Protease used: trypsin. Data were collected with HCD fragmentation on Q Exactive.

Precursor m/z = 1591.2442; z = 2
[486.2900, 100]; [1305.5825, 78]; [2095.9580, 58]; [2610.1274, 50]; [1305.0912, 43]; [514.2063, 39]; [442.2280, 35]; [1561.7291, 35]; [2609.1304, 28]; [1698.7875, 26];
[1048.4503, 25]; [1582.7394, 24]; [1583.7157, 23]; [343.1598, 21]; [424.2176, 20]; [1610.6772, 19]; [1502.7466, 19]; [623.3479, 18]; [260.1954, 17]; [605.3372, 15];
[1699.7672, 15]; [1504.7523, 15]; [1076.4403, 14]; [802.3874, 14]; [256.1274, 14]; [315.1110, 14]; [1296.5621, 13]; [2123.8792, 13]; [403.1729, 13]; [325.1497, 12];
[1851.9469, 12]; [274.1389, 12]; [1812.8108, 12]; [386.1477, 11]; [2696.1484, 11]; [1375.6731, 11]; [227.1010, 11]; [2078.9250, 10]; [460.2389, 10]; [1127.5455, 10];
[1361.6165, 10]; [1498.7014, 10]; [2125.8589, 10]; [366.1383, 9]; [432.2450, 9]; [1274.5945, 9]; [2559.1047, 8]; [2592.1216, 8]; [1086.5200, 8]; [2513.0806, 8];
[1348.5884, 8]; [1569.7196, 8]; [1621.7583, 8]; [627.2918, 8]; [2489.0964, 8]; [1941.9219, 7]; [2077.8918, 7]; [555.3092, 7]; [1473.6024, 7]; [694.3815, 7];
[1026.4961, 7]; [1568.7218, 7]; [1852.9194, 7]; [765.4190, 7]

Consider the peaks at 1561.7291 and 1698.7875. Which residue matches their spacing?
A difference of 137.0584 is observed; it matches histidine (H), residue mass 137.0589.

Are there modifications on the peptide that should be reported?
Yes. Modification entry: carbamidomethylation on C9 and carbamidomethylation on C21.

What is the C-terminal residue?
Lysine [K].

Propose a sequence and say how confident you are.
SVSSVLPGC(+57.02)AQPWNHGETFTC(+57.02)TAAHPELK, secure, 99%

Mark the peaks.
y2 (260.1954) | y4 (486.2900) | y5 (623.3479) | y6 (694.3815) | y7 (765.4190) | y9 (1026.4961) | y10 (1127.5455) | y11 (1274.5945) | y12 (1375.6731) | y14 (1561.7291) | y15 (1698.7875) | y16 (1812.8108) | y18 (2095.9580) | y23 (2609.1304) | y23(2+) (1305.0912) | y24(2+) (1361.6165) | b3 (274.1389) | b5 (460.2389) | b11 (1086.5200) | b24 (2559.1047) | b25 (2696.1484) | b25(2+) (1348.5884) | y5-H2O (605.3372) | y18-NH3 (2078.9250) | y23-NH3 (2592.1216) | y23-NH3(2+) (1296.5621) | b3-H2O (256.1274) | b4-H2O (343.1598) | b5-H2O (442.2280) | b6-H2O (555.3092) | a5 (432.2450) | precursor-NH3(2+) (1582.7394) | PE internal (227.1010) | PGC(+57.02) internal (315.1110) | PGC(+57.02)A internal (386.1477) | PGC(+57.02)AQ internal (514.2063) | y23(2+) isotope (1305.5825) | y23 isotope (2610.1274)

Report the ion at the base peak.
That peak, m/z 486.2900, is y4: the last 4 residues (PELK), charge 1+.

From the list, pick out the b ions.
b3, b5, b11, b24 and b25.